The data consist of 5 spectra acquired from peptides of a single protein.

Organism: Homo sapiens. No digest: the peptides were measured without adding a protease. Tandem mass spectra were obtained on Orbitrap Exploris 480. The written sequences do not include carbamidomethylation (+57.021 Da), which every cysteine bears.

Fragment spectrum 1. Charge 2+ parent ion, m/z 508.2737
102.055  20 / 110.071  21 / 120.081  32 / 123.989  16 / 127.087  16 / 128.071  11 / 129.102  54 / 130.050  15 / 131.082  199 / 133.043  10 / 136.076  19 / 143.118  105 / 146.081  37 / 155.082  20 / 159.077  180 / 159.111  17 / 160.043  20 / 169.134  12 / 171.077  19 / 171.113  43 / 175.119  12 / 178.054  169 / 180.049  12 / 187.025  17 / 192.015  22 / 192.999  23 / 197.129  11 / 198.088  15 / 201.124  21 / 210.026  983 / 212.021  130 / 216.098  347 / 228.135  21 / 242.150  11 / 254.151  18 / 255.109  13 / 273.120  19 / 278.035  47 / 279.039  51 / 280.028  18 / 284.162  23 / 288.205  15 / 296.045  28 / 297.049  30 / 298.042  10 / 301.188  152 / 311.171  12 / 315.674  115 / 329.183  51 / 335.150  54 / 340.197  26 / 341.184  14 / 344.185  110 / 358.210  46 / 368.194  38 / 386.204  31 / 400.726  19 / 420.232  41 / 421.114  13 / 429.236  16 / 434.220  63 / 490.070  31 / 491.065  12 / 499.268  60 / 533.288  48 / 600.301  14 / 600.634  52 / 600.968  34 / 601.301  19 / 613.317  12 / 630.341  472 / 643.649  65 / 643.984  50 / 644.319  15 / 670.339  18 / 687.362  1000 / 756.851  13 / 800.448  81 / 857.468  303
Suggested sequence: SAGLGPVVRC
Certainty: 0.99
Alternative assignments: n/a
Annotation: internal-GP-CO 127.09; a2 131.08; imm. C(cam) 133.04; internal-GL-CO 143.12; internal-GP 155.08; b2 159.08; internal-PV-CO 169.13; internal-GL 171.11; internal-PV 197.13; b3-H2O 198.09; b3 216.10; internal-GLG 228.14; internal-AGL 242.15; internal-GPV 254.15; a4 301.19; b4-H2O 311.17; y5++ 315.67; b4 329.18; y2 335.15; y6++ 344.19; a5 358.21; b5-H2O 368.19; b5 386.20; y7++ 400.73; y8++ 429.24; y3 434.22; prec-H2O++ 499.27; y4 533.29; y5-NH3 613.32; y5 630.34; y6-NH3 670.34; y6 687.36; y7 800.45; y8 857.47

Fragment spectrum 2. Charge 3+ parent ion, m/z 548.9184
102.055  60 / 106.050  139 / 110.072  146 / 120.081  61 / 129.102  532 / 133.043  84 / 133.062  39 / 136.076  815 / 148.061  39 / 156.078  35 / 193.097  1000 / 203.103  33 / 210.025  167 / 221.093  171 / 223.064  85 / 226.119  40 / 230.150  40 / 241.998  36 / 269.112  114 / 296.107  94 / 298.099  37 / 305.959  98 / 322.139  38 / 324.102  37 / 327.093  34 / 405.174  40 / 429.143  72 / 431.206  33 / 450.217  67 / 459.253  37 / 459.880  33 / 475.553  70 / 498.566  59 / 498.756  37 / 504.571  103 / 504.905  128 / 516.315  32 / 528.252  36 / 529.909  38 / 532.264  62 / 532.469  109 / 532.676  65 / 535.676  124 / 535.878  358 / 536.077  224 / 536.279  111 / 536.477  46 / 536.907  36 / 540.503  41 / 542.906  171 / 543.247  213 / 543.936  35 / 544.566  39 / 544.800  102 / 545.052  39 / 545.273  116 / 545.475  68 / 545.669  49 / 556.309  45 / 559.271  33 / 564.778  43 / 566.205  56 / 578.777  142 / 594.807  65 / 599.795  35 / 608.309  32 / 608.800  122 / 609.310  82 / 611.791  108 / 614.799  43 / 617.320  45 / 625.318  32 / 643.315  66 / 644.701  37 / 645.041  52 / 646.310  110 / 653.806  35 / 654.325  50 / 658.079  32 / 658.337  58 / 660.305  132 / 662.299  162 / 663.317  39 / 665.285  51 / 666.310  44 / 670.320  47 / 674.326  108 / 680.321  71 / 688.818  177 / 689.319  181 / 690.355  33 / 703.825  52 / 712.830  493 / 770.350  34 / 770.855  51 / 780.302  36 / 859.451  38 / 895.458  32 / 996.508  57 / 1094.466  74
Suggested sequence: GYTTKGKEDVHCYS
Certainty: 0.99
Alternative assignments: n/a
Annotation: imm. E 102.06; y1 106.05; imm. H 110.07; imm. C(cam) 133.04; imm. Y 136.08; a2 193.10; internal-TT 203.10; b2 221.09; internal-TK 230.15; y2 269.11; internal-CY-CO 296.11; internal-HC 298.10; b3 322.14; internal-CY 324.10; b4-H2O 405.17; y3 429.14; y12+++ 475.55; y13+++ 529.91; prec-H2O+++ 542.91; prec-NH3+++ 543.25; y4 566.21; b11-H2O++ 599.80; b6 608.31; b11++ 608.80; y10++ 611.79; y11++ 662.30; b12++ 688.82; b12++ 13C 689.32; y12-H2O++ 703.83; y12++ 712.83; b13++ 770.35; b13++ 13C 770.86; y6 780.30; y9 1094.47

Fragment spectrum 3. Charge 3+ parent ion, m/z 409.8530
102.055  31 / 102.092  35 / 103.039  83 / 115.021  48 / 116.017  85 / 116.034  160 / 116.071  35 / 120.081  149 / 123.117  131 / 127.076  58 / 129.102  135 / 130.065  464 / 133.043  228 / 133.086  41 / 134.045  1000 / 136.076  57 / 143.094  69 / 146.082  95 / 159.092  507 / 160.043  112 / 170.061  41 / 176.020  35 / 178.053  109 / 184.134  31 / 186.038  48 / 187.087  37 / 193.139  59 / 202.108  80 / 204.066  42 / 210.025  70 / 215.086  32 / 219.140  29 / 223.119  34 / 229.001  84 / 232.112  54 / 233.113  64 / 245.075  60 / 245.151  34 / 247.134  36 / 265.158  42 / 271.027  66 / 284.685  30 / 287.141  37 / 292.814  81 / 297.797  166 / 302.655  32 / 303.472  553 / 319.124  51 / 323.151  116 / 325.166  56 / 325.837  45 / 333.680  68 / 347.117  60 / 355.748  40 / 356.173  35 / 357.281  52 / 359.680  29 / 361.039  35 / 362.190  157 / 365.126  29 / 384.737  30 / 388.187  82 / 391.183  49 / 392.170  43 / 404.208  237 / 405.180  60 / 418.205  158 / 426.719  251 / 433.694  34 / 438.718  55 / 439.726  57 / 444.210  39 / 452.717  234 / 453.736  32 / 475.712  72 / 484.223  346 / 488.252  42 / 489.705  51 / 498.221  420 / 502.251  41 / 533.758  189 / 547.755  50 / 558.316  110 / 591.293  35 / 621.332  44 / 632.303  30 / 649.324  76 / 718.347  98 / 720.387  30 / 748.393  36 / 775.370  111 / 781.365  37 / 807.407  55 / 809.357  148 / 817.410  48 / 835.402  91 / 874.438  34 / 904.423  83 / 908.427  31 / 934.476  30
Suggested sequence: KRGFCWCVD
Certainty: 0.99
Alternative assignments: n/a
Annotation: y1-H2O 116.03; imm. F 120.08; imm. C(cam) 133.04; y1 134.05; imm. W 159.09; y2 233.11; b4++ 245.15; b5++ 325.17; internal-GFC 365.13; b6++ 418.21; b7-NH3++ 489.71; b7++ 498.22; b8++ 547.76; a5 621.33; b5-NH3 632.30; b5 649.32; a6 807.41; b6 835.40

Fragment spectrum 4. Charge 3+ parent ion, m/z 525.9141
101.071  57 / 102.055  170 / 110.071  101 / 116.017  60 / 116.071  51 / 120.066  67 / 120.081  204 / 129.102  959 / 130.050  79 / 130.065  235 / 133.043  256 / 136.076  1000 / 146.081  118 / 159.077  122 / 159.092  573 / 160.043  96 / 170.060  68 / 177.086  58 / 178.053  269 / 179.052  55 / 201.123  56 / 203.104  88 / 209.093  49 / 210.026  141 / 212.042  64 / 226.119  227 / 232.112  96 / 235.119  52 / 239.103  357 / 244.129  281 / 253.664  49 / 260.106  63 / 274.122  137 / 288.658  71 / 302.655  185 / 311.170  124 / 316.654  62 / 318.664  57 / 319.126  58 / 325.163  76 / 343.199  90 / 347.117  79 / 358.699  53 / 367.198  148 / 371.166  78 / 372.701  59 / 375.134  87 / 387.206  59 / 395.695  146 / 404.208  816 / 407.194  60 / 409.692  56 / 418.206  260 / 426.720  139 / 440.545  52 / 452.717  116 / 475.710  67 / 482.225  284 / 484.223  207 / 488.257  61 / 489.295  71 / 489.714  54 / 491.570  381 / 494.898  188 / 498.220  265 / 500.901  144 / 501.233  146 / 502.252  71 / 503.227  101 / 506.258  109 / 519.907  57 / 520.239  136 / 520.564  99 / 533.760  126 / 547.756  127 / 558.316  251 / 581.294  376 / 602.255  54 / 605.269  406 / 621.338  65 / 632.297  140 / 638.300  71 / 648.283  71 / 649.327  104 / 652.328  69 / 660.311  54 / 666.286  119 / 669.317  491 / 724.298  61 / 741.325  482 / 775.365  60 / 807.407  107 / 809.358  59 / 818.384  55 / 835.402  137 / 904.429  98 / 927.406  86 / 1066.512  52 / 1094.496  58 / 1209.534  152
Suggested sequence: KRGFCWCVDKYG
Certainty: 0.99
Alternative assignments: n/a
Annotation: imm. F 120.08; imm. C(cam) 133.04; imm. Y 136.08; imm. W 159.09; internal-CV-CO 232.11; y2 239.10; internal-DK 244.13; internal-CV 260.11; b5-NH3++ 316.65; b5++ 325.16; internal-VDK 343.20; internal-CW 347.12; y3 367.20; y6++ 371.17; internal-CVD 375.13; internal-DKY 407.19; b6-NH3++ 409.69; b6++ 418.21; y4 482.23; b4 489.30; b7++ 498.22; internal-CVDK 503.23; prec-H2O+++ 519.91; prec-NH3+++ 520.24; b8++ 547.76; y5 581.29; b9++ 605.27; b5-NH3 632.30; b5 649.33; b10-H2O++ 660.31; b10++ 669.32; y6-NH3 724.30; y6 741.33; a6 807.41; b6-NH3 818.38; b6 835.40; y7 927.41; a8 1066.51; b8 1094.50; b9 1209.53

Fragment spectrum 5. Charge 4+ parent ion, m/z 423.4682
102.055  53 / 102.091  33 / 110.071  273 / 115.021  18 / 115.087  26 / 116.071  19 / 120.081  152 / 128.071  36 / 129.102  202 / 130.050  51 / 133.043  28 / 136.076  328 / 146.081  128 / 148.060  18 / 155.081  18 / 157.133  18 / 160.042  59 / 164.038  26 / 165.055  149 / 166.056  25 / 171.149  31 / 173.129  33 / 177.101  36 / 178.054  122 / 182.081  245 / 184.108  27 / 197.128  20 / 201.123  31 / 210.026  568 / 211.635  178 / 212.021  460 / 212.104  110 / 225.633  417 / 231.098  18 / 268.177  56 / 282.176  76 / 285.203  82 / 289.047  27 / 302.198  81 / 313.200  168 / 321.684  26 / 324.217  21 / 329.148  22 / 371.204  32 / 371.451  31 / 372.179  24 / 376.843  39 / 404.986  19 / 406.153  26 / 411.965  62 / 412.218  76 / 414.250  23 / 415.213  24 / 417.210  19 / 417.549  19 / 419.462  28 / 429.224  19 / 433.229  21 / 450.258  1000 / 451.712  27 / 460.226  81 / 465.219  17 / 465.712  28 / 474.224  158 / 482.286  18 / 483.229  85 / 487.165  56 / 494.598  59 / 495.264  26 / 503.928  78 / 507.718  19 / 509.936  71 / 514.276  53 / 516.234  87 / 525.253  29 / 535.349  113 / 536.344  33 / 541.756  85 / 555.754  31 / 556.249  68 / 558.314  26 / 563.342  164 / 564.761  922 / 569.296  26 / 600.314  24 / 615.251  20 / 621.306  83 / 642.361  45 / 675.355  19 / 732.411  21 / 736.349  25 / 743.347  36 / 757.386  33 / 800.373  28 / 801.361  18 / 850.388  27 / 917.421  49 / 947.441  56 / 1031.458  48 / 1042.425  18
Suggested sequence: RGVHIPNCDKKGFY
Certainty: 0.99
Alternative assignments: n/a
Annotation: imm. H 110.07; imm. F 120.08; imm. C(cam) 133.04; imm. Y 136.08; y1 182.08; internal-PN-CO 184.11; internal-PN 212.10; b4++ 225.63; b5++ 282.18; a3 285.20; b3 313.20; y5++ 321.68; y2 329.15; y9+++ 376.84; b4-NH3 433.23; b4 450.26; y11+++ 460.23; internal-PNCD 487.17; b13+++ 503.93; y8-NH3++ 507.72; y8++ 516.23; b9++ 525.25; a5 535.35; y9-H2O++ 555.75; y9-NH3++ 556.25; b5 563.34; y9++ 564.76; y10++ 621.31; y5 642.36; internal-PNCDKK 743.35; y6 757.39; y7 917.42; y8 1031.46

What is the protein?
Insulin-like growth factor-binding protein 3 (IGFBP3, P17936).

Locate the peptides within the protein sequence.
SAGLGPVVRC (31-40), RGVHIPNCDKKGFY (233-246), KRGFCWCVD (258-266), KRGFCWCVDKYG (258-269), GYTTKGKEDVHCYS (274-287).

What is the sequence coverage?
Coverage = 50/291 residues = 17%.